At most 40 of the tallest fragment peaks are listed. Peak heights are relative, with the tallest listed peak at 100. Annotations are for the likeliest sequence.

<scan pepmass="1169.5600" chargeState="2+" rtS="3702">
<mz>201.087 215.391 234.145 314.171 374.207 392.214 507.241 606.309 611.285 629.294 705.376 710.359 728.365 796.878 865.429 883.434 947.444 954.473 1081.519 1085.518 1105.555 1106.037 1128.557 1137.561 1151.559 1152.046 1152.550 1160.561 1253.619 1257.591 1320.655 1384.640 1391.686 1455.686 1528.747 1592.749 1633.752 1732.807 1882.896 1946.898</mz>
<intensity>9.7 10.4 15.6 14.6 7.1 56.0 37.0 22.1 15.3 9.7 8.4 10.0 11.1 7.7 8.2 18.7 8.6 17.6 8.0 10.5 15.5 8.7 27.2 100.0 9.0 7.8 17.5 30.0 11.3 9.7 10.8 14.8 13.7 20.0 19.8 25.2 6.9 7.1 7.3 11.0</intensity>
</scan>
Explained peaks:
  201.087 b2
  234.145 y2
  314.171 b3
  374.207 y4-H2O
  392.214 y4
  507.241 y5
  606.309 y6
  629.294 b12^2
  705.376 y7
  728.365 b7-H2O
  796.878 y15^2
  865.429 b8-H2O
  883.434 b8
  947.444 y18^2
  954.473 b9
  1081.519 y10
  1085.518 b10
  1137.561 precursor-CH4SO^2
  1152.550 y11
  1160.561 precursor-H2O^2
  1253.619 y12
  1257.591 b12
  1320.655 y13-CH4SO
  1384.640 y13
  1391.686 y14-CH4SO
  1455.686 y14
  1528.747 y15-CH4SO
  1592.749 y15
  1633.752 b15
  1732.807 b16
  1882.896 b18-CH4SO
  1946.898 b18
Matches:
* EALMTTVHAMTATQM[+15.9949]VVDGTSK | firm, 99%
Modified residues: oxidation on M15 | Formula: C96H164N26O35S3 | Monoisotopic mass: 2337.1015 Da | Precursor mass error: +1.7 ppm | Cleavages seen: 14 of 21 | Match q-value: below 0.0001 | Protein: Glyceraldehyde-3-phosphate dehydrogenase (GAP, D7FSU9) | Order taken from the database: E1-A2, T5-V7, T13-M15, G19-T20, S21-K22

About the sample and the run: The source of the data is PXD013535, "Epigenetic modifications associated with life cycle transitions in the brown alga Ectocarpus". Derived from Ectocarpus siliculosus. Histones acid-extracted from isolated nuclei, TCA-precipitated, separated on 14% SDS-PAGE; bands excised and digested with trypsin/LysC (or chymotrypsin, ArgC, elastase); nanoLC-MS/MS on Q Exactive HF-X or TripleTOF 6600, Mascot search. The sample: strain: Ec32; material: histones from isolated nuclei; extract: acid-extracted histones, SDS-PAGE gel band, protease digest. The peptides come from proteins digested with trypsin. Instrument: Q Exactive HF-X, HCD.